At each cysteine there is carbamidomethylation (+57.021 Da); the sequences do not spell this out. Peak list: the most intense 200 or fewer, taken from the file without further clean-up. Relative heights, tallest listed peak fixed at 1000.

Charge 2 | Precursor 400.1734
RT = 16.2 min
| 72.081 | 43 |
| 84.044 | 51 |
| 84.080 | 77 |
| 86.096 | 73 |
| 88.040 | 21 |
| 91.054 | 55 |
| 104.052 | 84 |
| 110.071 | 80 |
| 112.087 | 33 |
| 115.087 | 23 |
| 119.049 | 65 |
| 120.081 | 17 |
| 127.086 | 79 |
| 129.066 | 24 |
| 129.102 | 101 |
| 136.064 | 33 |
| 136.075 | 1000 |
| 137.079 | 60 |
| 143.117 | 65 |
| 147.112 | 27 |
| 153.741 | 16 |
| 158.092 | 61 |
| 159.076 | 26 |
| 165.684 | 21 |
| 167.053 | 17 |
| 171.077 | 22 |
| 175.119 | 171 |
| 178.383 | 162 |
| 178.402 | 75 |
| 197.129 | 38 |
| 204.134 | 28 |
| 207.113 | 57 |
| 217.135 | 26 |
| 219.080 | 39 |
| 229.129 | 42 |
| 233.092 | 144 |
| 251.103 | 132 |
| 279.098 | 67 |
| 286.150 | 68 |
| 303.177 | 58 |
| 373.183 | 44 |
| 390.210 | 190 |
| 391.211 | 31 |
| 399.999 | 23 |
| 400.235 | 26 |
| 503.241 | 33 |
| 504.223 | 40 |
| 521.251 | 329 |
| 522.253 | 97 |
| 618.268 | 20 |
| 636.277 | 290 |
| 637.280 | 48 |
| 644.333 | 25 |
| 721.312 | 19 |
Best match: YDMSGAR, probability 99%
Mods: none
Monoisotopic mass: 798.3330 Da
Bond coverage: 5 of 6
Assignments:
| m/z | ion |
|---|---|
| 175.12 | y1 |
| 303.18 | y3 |
| 390.21 | y4 |
| 521.25 | y5 |
| 636.28 | y6 |
| 279.10 | b2 |
| 158.09 | y1-NH3 |
| 229.13 | y2-NH3 |
| 286.15 | y3-NH3 |
| 373.18 | y4-NH3 |
| 503.24 | y5-H2O |
| 504.22 | y5-NH3 |
| 618.27 | y6-H2O |
| 251.10 | a2 |
| 129.07 | internal GA |
| 219.08 | internal MS |
| 88.04 | imm(D) |
| 104.05 | imm(M) |
| 112.09 | imm(R-NH3) |
| 136.08 | imm(Y) |
| 137.08 | imm(Y) M+1 |
| 391.21 | y4 M+1 |
| 522.25 | y5 M+1 |
| 637.28 | y6 M+1 |

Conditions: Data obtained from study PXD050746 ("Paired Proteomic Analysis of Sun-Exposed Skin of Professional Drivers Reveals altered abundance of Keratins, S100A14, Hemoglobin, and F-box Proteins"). Organism: Homo sapiens. Experimental condition: material: facial skin (microdermabrasion sample). The enzyme used for digestion was trypsin. Instrument: Orbitrap Fusion Lumos; fragmentation: HCD.